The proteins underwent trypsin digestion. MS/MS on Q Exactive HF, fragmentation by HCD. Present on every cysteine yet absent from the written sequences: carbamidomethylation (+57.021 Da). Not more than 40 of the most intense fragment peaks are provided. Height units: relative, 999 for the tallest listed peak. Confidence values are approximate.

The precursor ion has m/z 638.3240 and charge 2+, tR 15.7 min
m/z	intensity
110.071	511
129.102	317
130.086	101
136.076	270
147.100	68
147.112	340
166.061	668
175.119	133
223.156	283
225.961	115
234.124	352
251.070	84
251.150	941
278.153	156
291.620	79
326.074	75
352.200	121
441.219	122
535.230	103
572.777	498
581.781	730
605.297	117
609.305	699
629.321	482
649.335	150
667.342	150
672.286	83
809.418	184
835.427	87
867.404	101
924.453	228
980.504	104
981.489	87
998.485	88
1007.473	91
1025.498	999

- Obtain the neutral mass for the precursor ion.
  That works out to 1274.633 Da: (m/z − 1.00728) × 2.

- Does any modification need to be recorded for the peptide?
  Nope.

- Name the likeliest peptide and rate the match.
  #1 IHTDTVPAYMK [99%]

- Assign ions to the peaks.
  y1 147.112
y2 278.153
y3 441.219
y5 609.305
y7 809.418
y8 924.453
y9 1025.498
y10^2 581.781
b2 251.150
b3 352.200
b6 667.342
b8 835.427
b9 998.485
y1-H2O 129.102
y1-NH3 130.086
y9-H2O 1007.473
y10-H2O^2 572.777
b6-H2O 649.335
a2 223.156
prec-H2O^2 629.321
immonium H 110.071
immonium Y 136.076

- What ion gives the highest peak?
  The signal at m/z 1025.498 corresponds to y9, namely the last 9 residues (TDTVPAYMK), charge 1+.

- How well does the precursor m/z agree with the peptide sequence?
  Theory gives m/z 638.3237; the error is then +0.4 ppm.

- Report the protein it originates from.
  Uncharacterized protein (F2P81_025587, A0A6A4RT24), residues 105 to 115 (shared; other genes: 3).

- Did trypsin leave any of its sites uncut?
  No, none.